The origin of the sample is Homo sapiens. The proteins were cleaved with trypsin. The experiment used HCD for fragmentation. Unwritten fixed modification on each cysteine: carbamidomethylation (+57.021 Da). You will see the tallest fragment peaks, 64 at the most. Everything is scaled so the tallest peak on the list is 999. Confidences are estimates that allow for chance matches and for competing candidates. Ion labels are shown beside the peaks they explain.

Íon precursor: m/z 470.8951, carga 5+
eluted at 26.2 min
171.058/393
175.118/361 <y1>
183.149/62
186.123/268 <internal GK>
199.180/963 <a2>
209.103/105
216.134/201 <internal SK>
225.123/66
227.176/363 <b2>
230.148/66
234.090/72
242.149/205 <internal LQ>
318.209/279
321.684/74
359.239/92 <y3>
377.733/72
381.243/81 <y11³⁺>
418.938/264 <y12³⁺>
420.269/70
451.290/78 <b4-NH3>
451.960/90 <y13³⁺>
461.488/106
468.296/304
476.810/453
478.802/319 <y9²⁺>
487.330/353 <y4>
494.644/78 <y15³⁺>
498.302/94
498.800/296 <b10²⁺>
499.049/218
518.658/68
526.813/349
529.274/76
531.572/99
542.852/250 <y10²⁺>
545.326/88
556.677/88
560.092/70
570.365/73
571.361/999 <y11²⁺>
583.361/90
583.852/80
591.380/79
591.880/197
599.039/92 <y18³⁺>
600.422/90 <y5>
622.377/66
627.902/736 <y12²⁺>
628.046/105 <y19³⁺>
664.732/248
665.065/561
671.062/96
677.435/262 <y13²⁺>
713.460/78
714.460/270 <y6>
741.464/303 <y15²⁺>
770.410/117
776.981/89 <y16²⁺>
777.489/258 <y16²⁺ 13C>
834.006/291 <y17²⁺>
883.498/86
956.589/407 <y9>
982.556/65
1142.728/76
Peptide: ILLQSKNAGAVIGKGGKNIKALR at M+1 (probable)
PTMs: none
Matched intensity: 61%
Cleavages seen: 16 of 22
Protein: Heterogeneous nuclear ribonucleoprotein K (HNRNPK, P61978)
Organism: Homo sapiens
Observed mass: 2349.439 Da (M+1 peak)
Order not fixed by the main ion series: L3-Q4, G9-A10, G15-K17, A21-L22